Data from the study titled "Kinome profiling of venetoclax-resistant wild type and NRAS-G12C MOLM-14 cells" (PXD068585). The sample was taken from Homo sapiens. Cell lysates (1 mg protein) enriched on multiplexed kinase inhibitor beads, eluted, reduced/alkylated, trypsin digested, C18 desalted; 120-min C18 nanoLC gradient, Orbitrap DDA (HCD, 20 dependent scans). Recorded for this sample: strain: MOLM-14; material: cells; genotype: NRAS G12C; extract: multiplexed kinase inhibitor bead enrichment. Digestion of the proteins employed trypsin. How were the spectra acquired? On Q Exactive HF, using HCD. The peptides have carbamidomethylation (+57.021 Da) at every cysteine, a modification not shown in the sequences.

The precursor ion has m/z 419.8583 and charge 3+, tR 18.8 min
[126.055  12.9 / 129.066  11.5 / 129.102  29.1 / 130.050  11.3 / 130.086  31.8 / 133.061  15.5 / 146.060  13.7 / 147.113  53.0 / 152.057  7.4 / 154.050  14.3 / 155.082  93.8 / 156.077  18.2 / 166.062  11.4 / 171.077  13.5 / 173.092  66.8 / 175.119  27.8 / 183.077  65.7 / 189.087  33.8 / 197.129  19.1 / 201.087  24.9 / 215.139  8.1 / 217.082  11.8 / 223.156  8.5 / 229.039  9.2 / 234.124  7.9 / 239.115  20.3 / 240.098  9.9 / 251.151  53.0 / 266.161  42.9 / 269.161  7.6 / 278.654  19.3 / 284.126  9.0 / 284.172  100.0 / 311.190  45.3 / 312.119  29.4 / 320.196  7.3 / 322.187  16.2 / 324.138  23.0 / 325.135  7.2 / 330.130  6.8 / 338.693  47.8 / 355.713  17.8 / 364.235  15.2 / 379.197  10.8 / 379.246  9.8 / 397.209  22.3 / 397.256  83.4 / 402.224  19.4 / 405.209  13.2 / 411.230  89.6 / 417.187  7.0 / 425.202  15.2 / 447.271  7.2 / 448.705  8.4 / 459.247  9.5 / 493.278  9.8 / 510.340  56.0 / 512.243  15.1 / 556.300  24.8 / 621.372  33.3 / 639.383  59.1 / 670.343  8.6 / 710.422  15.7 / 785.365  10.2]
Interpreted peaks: 175.119 -> y1 | 322.187 -> y2 | 459.247 -> y3 | 556.300 -> y4 | 278.654 -> y4²⁺ | 670.343 -> y5 | 785.365 -> y6 | 217.082 -> b2 | 448.705 -> y7-NH3²⁺ | 512.243 -> y8-H2O²⁺ | 189.087 -> a2
First choice: SEQQDNPHFR (0.90)
Mass error: -0.3 ppm
Cleavages seen: 7 of 9
Protein: Tetratricopeptide repeat protein 14 (TTC14, Q96N46)
Protein's organism: Homo sapiens
Neutral mass: 1256.553 Da